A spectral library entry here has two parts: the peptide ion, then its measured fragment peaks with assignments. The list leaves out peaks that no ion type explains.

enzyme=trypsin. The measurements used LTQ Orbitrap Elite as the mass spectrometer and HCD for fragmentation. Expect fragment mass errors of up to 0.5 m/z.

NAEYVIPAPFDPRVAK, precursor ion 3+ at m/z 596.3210
147.13 49 y1
158.08 193 a2 or b3^2
169.10 116 b2-NH3
186.16 304 b2
285.83 164 y5^2
298.12 79 b3-NH3
315.17 260 b3
461.27 70 b4-NH3
465.50 999 y8^2
478.22 98 b4
501.05 122 y9^2
549.52 580 y10^2
559.38 76 b5-H2O
570.37 558 y5
571.31 210 y5 isotope
577.20 82 b5
606.08 206 y11^2
737.15 64 y13^2
801.59 76 y14^2
929.60 243 y8
930.61 115 y8 isotope
1097.67 370 y10
1098.64 270 y10 isotope
Estimated confidence: 99%

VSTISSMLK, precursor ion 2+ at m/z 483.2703
129.11 266 y1-H2O
147.10 351 y1
159.09 679 a2
169.11 153 b2-H2O
187.14 798 b2
260.18 188 a3 or y2
270.10 266 b3-H2O
288.16 121 b3
391.20 141 y3
474.53 109 precursor-H2O^2
478.27 185 y4
565.36 884 y5
566.38 239 y5 isotope
678.42 503 y6
679.49 135 y6 isotope
779.48 999 y7
780.45 336 y7 isotope
866.52 972 y8
867.49 482 y8 isotope
Estimated confidence: 99%

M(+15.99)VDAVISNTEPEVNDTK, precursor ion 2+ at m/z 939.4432
219.09 370 a2
247.13 307 b2
248.15 185 y2
362.15 450 b3
433.18 999 b4
434.08 152 b4 isotope
477.28 254 y4
504.27 367 a5
532.28 474 b5
533.27 85 b5 isotope
576.39 161 y5
608.31 72 y11-H2O^2
645.42 131 b6
785.41 131 y7-NH3
802.43 896 y7
803.42 224 y7 isotope
931.49 187 y8
1032.55 173 y9
1146.56 232 y10
1147.62 69 y10 isotope
1215.67 74 y11-H2O
1216.58 150 y11-NH3
1233.62 897 y11
1234.57 320 y11 isotope
1328.65 73 y12-H2O
1329.70 122 y12-NH3
1346.74 739 y12
1347.73 384 y12 isotope
1445.79 109 y13
1516.81 93 y14
1631.93 102 y15
1632.89 85 y15 isotope
Estimated confidence: 99%

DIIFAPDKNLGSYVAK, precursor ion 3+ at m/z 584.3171
147.12 65 y1
201.17 845 a2
211.13 35 b2-H2O
218.19 108 y2
229.09 387 b2
317.25 39 y3
342.22 118 b3
480.33 31 y4
489.33 33 b4
490.41 77 y9^2
547.89 53 y10^2
567.29 34 y5
596.53 999 y11^2
624.34 170 y6
625.38 80 y6 isotope
631.79 358 y12^2
705.65 693 y13^2
737.52 44 y7
762.17 630 y14^2
851.48 84 y8
852.50 48 y8 isotope
979.60 38 y9
1014.63 47 b9
1094.65 35 y10
1191.67 113 y11
1192.73 76 y11 isotope
Estimated confidence: 99%

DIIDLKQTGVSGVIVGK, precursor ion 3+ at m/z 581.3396
147.07 61 y1
201.13 999 a2
204.15 147 y2
229.10 360 b2
303.23 165 y3
330.36 58 y7^2
342.22 66 b3
416.34 133 y4
457.22 82 b4
570.42 71 b5
572.47 206 y6
575.55 95 precursor-H2O^3
643.37 140 y13^2
659.51 435 y7
660.52 178 y7 isotope
692.19 109 y14-H2O^2
701.13 405 y14^2
748.73 117 y15-H2O^2
757.69 852 y15^2
815.58 124 y9
816.53 51 y9 isotope
916.61 128 y10
917.51 70 y10 isotope
984.60 90 b9
985.58 61 b9 isotope
1044.61 95 y11
1045.61 59 y11 isotope
Estimated confidence: 99%

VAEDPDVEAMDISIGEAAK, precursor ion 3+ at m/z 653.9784
171.13 111 b2
201.16 192 y2-NH3
289.21 118 y3
415.17 136 b4
463.91 90 b9^2
475.26 570 y5
476.19 108 y5 isotope
588.35 285 y6
627.28 212 b6
675.42 999 y7
676.44 297 y7 isotope
726.38 317 b7
727.35 91 b7 isotope
788.52 266 y8
789.54 133 y8 isotope
855.44 284 b8
856.42 132 b8 isotope
903.51 478 y9
904.55 213 y9 isotope
926.44 295 b9
927.45 127 b9 isotope
1034.55 214 y10
1035.58 87 y10 isotope
1105.64 98 y11
1172.58 224 b11
1173.51 149 b11 isotope
Estimated confidence: 99%